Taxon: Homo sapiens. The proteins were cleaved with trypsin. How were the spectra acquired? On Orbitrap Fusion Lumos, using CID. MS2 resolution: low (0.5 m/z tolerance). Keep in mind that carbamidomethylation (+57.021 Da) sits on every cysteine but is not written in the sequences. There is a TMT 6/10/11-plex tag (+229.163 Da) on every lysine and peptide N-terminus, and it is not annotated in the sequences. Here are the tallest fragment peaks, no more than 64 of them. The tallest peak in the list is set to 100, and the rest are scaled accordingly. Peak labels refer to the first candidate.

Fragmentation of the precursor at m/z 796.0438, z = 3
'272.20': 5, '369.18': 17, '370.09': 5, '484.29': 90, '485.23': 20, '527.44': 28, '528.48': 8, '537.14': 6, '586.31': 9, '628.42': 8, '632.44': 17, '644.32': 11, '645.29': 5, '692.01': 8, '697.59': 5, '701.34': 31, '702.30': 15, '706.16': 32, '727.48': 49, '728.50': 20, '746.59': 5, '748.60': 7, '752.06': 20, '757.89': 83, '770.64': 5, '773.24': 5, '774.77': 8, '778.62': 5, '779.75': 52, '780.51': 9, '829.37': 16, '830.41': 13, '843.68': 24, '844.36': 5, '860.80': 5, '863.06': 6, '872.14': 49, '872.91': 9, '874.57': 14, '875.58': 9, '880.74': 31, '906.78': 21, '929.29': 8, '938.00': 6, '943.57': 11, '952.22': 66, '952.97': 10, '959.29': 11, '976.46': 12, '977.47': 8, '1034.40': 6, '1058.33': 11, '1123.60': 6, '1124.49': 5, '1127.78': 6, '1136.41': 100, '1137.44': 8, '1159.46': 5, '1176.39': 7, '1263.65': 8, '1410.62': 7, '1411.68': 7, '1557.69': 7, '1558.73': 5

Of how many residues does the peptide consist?
18 residues in total.

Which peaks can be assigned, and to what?
272.20,y2
369.18,y3-18
370.09,y3-18 M+1
484.29,y4
485.23,y4 M+1
527.44,b3
528.48,b3 M+1
628.42,b4
632.44,b9^2
644.32,y5
645.29,y5 M+1
701.34,y6
702.30,y6 M+1
706.16,b10^2
727.48,b5
728.50,b5 M+1
770.64,b11-18^2
779.75,b11^2
829.37,y7
843.68,b12^2
863.06,b13-18^2
872.14,b13^2
874.57,b6
875.58,b6 M+1
952.22,b14^2
976.46,y8
977.47,y8 M+1
1058.33,b16^2
1123.60,y9
1124.49,y9 M+1
1136.41,b17^2
1263.65,b9
1410.62,b10
1557.69,b11
1558.73,b11 M+1

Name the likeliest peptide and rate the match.
ALITVM[+15.9949]CNDFFQGCPDRP
Reliability: high, 99%
Alternative assignments: -

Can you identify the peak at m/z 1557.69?
m/z 1557.69: b11, the first 11 residues (ALITVMCNDFF), charge 1+.

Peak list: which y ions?
y2, y4, y5, y6, y7, y8 and y9.

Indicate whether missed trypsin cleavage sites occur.
It has none.

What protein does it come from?
Protein S100-A2 (S100A2, P29034), residues 81 to 98.